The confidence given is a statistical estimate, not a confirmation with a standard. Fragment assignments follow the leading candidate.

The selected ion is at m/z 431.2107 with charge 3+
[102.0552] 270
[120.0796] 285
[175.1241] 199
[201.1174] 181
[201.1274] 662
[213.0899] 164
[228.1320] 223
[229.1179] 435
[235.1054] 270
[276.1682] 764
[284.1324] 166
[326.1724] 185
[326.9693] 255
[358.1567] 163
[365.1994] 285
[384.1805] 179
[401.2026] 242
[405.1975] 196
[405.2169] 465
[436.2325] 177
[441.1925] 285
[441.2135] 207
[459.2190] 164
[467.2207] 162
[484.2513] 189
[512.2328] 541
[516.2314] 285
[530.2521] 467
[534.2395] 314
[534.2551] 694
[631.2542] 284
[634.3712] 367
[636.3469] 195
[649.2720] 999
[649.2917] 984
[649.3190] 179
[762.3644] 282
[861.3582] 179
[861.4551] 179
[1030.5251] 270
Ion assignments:
  276.1682 y2
  405.2169 y3
  534.2551 y4
  649.2720 y5
  762.3644 y6
  229.1179 b2
  358.1567 b3
  530.2521 b5
  516.2314 y4-H2O
  459.2190 y8-NH3²⁺
  441.1925 b4-H2O
  512.2328 b5-H2O
  401.2026 internal TALD
  102.0552 Imm-E
What it could be:
  DLETALDEETR | 99%
Theoretical neutral mass: 1290.5939 Da
Error: +12.6 ppm
Matched intensity: 47%
Backbone bonds with an ion: 7 of 10

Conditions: Species: Strongyloides stercoralis. Conditions of this sample: material: infective third-stage larvae (iL3); time: 3 days agar plate culture; extract: RapiGest SF in TEAB lysate, tryptic digest. Protein cleavage by trypsin. Data were collected on TripleTOF 5600.